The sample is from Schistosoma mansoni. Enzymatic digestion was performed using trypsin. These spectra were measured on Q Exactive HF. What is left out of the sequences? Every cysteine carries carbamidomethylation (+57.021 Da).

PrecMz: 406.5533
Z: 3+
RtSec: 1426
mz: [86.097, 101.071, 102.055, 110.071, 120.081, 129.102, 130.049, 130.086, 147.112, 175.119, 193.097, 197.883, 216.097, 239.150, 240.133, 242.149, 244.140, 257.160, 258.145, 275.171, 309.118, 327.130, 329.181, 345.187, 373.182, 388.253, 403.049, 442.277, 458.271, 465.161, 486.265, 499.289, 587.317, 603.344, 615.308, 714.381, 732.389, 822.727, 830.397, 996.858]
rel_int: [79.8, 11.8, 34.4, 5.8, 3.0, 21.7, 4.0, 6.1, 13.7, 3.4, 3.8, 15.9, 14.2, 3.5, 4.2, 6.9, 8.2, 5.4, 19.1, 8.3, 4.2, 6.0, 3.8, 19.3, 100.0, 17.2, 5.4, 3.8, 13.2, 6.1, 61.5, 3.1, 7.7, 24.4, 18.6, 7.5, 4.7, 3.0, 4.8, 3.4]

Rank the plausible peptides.
  RSEIESQIQK [99%]

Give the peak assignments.
373.182 [b3]; 86.097 [imm. L/I]; 486.265 [b4]; 102.055 [imm. E]; 603.344 [y5]; 129.102 [y1-H2O]; 345.187 [a3]; 258.145 [y2-NH3]; 615.308 [b5]; 388.253 [y3]; 216.097 [SQ internal]; 147.112 [y1]; 458.271 [a4]; 101.071 [imm. Q]; 275.171 [y2]; 244.140 [b2]; 587.317 [a5]; 714.381 [y6-H2O]; 242.149 [QI internal]; 130.086 [y1-NH3]; 257.160 [y2-H2O]; 830.397 [b7]; 732.389 [y6]; 329.181 [SQI internal]; 499.289 [y4-NH3]

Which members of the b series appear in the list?
b2, b3, b4, b5 and b7.

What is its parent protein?
V-type proton ATPase subunit G (G4LYK6), residues 66 to 75 (shared; other genes: 1).

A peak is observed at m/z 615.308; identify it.
m/z 615.308 is due to b5, that is, the first 5 residues (RSEIE), charge 1+.